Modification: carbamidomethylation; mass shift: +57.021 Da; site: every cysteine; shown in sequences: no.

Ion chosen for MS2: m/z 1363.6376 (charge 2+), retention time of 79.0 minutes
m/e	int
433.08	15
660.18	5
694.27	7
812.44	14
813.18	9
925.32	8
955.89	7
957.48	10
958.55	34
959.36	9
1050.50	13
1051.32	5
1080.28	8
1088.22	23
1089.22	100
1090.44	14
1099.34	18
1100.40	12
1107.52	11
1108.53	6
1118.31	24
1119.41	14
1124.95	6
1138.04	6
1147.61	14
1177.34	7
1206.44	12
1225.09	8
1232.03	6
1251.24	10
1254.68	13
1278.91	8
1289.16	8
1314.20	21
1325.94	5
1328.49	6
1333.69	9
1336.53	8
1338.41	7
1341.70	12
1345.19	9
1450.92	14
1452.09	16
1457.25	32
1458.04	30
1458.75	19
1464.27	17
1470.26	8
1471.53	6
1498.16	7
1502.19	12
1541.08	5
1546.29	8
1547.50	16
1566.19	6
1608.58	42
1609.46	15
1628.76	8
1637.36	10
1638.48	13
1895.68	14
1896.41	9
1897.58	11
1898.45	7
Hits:
  CVAHLIGEGLGVCELPAGDTMLPGEM 0.90
Modifications: only the fixed ones
Calculated mass: 2725.2584 Da
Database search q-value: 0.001
Precursor neutral mass: 2725.261 Da
Stretches of unproven order: C1-I6, G7-L10, C13-L15, P16-L22, P23-E25
Fragment assignments:
m/z 433.08: y4
m/z 660.18: y6-17
m/z 694.27: b6
m/z 1050.50: b10
m/z 1051.32: b10 13C
m/z 1107.52: b11
m/z 1108.53: b11 13C
m/z 1118.31: y11
m/z 1119.41: y11 13C
m/z 1147.61: b22^2
m/z 1206.44: b12
m/z 1289.16: b25^2
m/z 1608.58: b15
m/z 1609.46: b15 13C

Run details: The digest was prepared with trypsin. These are CID spectra. The fragment scans are low resolution (about ±0.5 m/z).